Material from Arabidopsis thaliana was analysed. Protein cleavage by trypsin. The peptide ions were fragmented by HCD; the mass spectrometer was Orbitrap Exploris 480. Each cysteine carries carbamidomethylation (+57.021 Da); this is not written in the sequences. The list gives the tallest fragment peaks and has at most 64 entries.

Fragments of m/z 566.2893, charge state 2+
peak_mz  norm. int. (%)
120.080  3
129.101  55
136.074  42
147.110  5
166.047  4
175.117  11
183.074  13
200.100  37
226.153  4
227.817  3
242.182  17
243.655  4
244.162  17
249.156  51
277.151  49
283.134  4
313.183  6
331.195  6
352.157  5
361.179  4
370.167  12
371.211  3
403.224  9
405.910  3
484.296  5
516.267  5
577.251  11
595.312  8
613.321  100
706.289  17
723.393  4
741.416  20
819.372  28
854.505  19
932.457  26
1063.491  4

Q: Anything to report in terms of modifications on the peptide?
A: No, nothing to report.

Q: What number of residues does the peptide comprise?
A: Number of residues: 10.

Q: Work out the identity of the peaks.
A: 175.117 = y1 +R, 361.179 = y3 +GE, 577.251 = y5 +SE, 706.289 = y6 +E, 819.372 = y7 +L, 932.457 = y8 +I, 200.100 = b2 +AQ, 313.183 = b3 +I, 183.074 = b2-NH3

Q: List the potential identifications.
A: {"AQILESEGER": "90%"}

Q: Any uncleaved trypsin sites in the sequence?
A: Zero.

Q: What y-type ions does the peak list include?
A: y1, y3, y5, y6, y7 and y8.

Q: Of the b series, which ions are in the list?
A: b2 and b3.